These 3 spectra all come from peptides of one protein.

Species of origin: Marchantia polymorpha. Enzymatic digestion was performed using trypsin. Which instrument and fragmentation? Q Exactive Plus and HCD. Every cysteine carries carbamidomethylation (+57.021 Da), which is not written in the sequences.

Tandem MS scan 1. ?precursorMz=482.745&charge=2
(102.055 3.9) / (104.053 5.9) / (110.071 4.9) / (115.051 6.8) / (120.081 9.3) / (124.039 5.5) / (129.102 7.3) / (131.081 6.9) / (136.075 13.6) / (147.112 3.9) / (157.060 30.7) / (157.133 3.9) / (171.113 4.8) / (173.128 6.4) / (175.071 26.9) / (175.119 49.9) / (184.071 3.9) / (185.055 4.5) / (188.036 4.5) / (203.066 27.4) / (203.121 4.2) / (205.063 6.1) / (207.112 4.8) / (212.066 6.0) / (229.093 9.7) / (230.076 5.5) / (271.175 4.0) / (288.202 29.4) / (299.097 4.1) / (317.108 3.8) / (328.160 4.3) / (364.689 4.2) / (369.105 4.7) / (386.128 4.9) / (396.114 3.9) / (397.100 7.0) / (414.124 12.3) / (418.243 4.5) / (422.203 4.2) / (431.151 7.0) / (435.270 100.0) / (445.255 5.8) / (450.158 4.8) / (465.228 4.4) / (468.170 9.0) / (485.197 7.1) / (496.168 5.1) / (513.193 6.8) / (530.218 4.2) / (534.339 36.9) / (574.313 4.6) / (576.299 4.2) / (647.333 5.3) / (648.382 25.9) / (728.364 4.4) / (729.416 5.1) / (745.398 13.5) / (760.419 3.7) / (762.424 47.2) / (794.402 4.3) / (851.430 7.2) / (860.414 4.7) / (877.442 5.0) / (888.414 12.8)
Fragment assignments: y1 175.119, y2 288.202, y3 435.270, y4 534.339, y5 648.382, y6 762.424, y7 877.442, b2 203.066, b3 317.108, b4 431.151, b5 530.218, y2-NH3 271.175, y3-NH3 418.243, y6-NH3 745.398, b2-H2O 185.055, b3-H2O 299.097, b4-NH3 414.124, b5-NH3 513.193, a2 175.071, int NN 229.093, int DN 230.076, int NNV 328.160, F immonium 120.081
Hits:
  SDNNVFLR | 99%

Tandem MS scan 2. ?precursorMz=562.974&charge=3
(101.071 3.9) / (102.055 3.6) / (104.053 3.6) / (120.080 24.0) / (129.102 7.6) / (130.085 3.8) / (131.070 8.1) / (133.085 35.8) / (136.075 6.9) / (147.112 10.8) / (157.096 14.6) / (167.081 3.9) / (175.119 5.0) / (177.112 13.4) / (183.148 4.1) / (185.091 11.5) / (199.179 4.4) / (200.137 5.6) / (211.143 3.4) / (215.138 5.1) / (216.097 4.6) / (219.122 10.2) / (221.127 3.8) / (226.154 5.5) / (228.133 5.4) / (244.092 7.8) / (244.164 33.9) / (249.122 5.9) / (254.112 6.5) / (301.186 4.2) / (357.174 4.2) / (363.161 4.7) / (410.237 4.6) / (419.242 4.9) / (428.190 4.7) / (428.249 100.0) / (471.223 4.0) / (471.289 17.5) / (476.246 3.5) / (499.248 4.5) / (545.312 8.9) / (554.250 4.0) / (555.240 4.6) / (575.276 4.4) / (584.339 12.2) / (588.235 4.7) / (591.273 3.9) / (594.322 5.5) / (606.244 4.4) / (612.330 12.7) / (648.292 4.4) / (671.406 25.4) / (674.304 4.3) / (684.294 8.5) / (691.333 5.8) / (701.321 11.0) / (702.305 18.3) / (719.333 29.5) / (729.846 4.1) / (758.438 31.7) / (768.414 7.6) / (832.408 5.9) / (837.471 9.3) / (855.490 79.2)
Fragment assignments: y1 147.112, y2 244.164, y5 471.289, y7 671.406, y8 758.438, y9 855.490, y9 2+ 428.249, b2 249.122, b3 363.161, b4 476.246, b5 591.273, b6 648.292, b7 719.333, b8 832.408, y1-H2O 129.102, y1-NH3 130.085, y2-H2O 226.154, y9-H2O 837.471, y9-H2O 2+ 419.242, b7-H2O 701.321, b7-NH3 702.305, a2 221.127, a7 691.333, int PS-CO 157.096, int PS-H2O 167.081, int IP-CO 183.148, int PS 185.091, int NI-CO 200.137, int IP 211.143, int TN 216.097, int NI 228.133, int DGA 244.092, int IDGA 357.174, int PSSLGG 499.248, F immonium 120.080
Hits:
  FTNIDGAIPSSLGGLPK | 99%

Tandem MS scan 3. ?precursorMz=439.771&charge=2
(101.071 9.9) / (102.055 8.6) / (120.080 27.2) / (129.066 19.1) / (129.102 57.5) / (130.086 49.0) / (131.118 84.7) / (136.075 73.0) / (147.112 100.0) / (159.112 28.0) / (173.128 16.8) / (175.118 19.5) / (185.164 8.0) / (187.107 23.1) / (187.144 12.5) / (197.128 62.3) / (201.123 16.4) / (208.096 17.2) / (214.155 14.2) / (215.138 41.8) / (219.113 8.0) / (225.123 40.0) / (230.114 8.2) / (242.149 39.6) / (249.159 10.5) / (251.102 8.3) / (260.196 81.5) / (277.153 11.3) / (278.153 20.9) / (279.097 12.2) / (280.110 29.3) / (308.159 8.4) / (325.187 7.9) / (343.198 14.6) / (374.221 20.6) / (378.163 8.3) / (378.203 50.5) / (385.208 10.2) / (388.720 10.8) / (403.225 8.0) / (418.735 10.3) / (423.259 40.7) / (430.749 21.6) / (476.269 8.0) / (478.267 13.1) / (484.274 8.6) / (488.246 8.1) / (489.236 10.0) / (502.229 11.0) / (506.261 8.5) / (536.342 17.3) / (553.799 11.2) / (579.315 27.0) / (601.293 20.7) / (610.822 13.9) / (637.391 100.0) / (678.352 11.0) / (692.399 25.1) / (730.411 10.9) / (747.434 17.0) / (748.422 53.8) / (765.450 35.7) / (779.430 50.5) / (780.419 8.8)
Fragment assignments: y1 147.112, y2 260.196, y3 423.259, y4 536.342, y5 637.391, y6 765.450, b2 242.149, b3 343.198, y1-H2O 129.102, y1-NH3 130.086, y6-H2O 747.434, y6-NH3 748.422, y6-H2O 2+ 374.221, b2-NH3 225.123, b3-H2O 325.187, a2 214.155, int TL-CO 187.144, int TL-H2O 197.128, int TL 215.138, int QT 230.114, int LY-CO 249.159, int LY 277.153, int TLY 378.203, int QTLY 506.261, Q immonium 101.071, Y immonium 136.075
Hits:
  LQTLYIK | 99%

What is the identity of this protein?
Leucine-rich repeat-containing N-terminal plant-type domain-containing protein (AXG93_3235s1060, A0A176WNX8).

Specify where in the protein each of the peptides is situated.
FTNIDGAIPSSLGGLPK (311-327), LQTLYIK (328-334), SDNNVFLR (632-639).

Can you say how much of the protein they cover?
32 of its 919 residues (3%).